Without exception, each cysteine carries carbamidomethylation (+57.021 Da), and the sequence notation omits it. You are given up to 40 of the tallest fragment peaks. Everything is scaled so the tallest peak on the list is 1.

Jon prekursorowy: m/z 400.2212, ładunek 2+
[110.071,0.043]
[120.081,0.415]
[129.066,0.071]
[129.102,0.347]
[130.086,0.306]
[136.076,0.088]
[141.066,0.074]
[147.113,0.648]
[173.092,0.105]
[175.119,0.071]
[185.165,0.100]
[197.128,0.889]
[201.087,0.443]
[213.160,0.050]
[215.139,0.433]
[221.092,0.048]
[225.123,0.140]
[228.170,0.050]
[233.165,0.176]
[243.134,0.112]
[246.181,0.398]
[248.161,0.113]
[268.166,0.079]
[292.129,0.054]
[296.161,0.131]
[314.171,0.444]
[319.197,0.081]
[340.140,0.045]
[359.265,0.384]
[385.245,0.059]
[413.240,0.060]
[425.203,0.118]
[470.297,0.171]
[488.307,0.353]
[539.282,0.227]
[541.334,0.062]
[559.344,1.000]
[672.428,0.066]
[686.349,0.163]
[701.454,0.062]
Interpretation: LFGYATK
Posterior probability: 95%
Modifications: none | Elemental formula: C39H58N8O10 | Calculated monoisotopic mass: 798.4276 Da | Backbone bonds with an ion: 5 of 6 | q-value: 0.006 | From protein: Type II toxin-antitoxin system prevent-host-death family antitoxin (GQ588_04045, A0A857DF22) | Residues: 124-130 | Taxon: Dehalobacter restrictus
Fragment matches: [(147.11, "y1"), (248.16, "y2"), (319.20, "y3"), (539.28, "y5"), (686.35, "y6"), (129.10, "y1-H2O"), (130.09, "y1-NH3"), (233.17, "a2"), (292.13, "int GYA"), (120.08, "imm. F"), (136.08, "imm. Y")]

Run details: The sample was digested using trypsin. Recorded with HCD fragmentation (instrument: Orbitrap Exploris 480).